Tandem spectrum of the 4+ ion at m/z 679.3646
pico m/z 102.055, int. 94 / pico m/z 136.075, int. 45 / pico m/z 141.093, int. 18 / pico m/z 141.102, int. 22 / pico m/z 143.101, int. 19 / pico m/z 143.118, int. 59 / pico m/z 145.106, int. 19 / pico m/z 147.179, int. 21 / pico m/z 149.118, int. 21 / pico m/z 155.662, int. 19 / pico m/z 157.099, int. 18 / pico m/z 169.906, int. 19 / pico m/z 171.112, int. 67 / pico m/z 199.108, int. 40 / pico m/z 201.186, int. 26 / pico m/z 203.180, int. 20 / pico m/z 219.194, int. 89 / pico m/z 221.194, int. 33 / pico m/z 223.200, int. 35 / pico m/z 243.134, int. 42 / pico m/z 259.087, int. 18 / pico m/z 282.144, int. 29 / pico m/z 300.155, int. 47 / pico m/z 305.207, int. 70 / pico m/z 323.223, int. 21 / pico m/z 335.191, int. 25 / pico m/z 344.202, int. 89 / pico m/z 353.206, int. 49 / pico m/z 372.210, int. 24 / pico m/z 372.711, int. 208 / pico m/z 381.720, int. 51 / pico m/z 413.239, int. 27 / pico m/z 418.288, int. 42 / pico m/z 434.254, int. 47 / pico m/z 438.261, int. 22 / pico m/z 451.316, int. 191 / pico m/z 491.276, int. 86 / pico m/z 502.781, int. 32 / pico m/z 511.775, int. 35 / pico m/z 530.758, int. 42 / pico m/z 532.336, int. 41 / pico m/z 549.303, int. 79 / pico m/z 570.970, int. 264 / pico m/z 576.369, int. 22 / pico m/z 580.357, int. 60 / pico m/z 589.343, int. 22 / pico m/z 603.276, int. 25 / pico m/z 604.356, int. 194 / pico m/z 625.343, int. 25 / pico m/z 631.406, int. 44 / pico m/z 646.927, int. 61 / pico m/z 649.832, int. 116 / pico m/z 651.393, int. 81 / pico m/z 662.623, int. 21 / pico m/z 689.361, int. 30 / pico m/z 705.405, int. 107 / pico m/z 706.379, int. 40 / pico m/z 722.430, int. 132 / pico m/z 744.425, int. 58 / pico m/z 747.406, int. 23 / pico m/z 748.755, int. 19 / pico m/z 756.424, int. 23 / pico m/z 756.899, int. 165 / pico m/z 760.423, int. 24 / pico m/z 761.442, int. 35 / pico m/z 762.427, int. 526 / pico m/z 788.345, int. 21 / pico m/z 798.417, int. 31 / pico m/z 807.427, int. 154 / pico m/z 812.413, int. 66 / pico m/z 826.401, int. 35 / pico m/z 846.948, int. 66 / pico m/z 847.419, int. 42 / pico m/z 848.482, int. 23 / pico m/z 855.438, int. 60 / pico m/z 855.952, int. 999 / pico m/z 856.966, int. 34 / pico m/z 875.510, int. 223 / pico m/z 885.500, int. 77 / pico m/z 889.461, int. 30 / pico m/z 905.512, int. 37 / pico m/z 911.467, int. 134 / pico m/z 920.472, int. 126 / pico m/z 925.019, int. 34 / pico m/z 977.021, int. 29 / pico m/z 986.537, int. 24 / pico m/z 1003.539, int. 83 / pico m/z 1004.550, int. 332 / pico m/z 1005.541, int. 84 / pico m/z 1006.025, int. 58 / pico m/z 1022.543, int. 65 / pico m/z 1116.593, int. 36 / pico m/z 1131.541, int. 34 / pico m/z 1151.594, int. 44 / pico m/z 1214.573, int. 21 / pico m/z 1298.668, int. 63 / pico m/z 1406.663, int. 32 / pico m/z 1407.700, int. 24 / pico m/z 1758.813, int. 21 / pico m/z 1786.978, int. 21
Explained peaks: Imm-E = 102.055 | Imm-Y = 136.075 | int. GL-CO = 143.118 | int. GL = 171.112 | int. PT = 199.108 | int. LE = 243.134 | int. GLE-H2O = 282.144 | int. GLE = 300.155 | y4-NH3(2+) = 353.206 | int. PTTL = 413.239 | b1 = 434.254 | y1 = 451.316 | b2 = 491.276 | y6-H2O(2+) = 502.781 | y6(2+) = 511.775 | y12(3+) = 570.970 | a3 = 576.369 | y2 = 580.357 | b3 = 604.356 | y8(2+) = 649.832 | y3 = 651.393 | b4 = 705.405 | y9(2+) = 706.379 | y4 = 722.430 | b5-H2O = 744.425 | y10(2+) = 756.899 | b5 = 762.427 | y11-H2O(2+) = 798.417 | y11(2+) = 807.427 | y12-H2O(2+) = 846.948 | y12(2+) = 855.952 | b6 = 875.510 | y5 = 885.500 | y13-H2O(2+) = 911.467 | y13(2+) = 920.472 | y14(2+) = 977.021 | b7-H2O = 986.537 | b7 = 1004.550 | y6 = 1022.543 | y7 = 1151.594 | y8 = 1298.668
First choice: (itraq8)-EGLTGLEPTTLFEHYAAEK(itraq8) (confidence 99%)
Mods: an iTRAQ 8-plex tag on the N-terminus and an iTRAQ 8-plex tag on K19
Molecular formula: C109[13C]14H192N28[15N]2O38
Monoisotopic mass: 2713.4424 Da
Precursor mass error: -4.8 ppm
Matched intensity: 69%
Bond coverage: 18 of 18
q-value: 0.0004
Protein match: Carbamoyl phosphate synthase arginine-specific large chain (PHATRDRAFT_24195, B7GEG8)
Species: Phaeodactylum tricornutum
Observed mass: 2713.429 Da

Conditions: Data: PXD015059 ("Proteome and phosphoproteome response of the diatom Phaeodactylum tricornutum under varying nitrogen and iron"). This sample is of Phaeodactylum tricornutum origin. Conditions of this sample: material: cells. The sample was digested using trypsin. Acquisition was done on LTQ Orbitrap Velos.